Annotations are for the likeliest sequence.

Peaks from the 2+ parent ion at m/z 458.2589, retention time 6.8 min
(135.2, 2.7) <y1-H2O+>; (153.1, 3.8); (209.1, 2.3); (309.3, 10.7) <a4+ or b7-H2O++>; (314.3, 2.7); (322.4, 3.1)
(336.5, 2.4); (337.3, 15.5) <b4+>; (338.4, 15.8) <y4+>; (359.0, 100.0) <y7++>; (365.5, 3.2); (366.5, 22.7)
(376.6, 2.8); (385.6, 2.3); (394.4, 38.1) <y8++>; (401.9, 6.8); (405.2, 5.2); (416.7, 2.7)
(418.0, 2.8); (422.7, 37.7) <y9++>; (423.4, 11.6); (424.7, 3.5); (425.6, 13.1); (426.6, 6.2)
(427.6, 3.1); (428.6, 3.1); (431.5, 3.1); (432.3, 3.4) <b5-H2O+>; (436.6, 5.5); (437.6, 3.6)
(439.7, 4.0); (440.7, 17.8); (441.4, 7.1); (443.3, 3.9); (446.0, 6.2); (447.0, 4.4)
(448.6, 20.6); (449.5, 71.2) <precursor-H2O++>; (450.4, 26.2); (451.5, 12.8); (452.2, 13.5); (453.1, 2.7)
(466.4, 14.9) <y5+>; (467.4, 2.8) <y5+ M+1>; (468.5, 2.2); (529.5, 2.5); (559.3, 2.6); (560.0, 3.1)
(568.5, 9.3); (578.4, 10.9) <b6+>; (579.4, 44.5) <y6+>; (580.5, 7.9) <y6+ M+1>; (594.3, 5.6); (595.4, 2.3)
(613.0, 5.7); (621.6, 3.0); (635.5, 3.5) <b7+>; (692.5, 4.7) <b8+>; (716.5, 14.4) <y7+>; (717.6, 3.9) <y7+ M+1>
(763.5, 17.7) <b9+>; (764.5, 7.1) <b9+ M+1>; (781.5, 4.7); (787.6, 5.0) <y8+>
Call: AGAHLQGGAK[Label:13C(6)]
Probability: 99%
Mods: a heavy SILAC label on K10
Calculated mass: 914.5029 Da
Error: +0.3 ppm
Protein's organism: Homo sapiens
Measured neutral mass: 914.503 Da
Residues whose order the peaks leave open: none

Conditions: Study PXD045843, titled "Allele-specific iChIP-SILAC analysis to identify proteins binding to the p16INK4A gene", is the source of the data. Derived from Homo sapiens. Recorded for this sample: strain: HCT116; material: cells; treatment: anti-FLAG immunoprecipitation (iChIP of p16INK4A locus). Proteins were digested with trypsin. Fragmentation was carried out by CID, with LTQ Orbitrap Velos as the instrument. Fragments were measured at unit resolution, so match them within 0.5 m/z.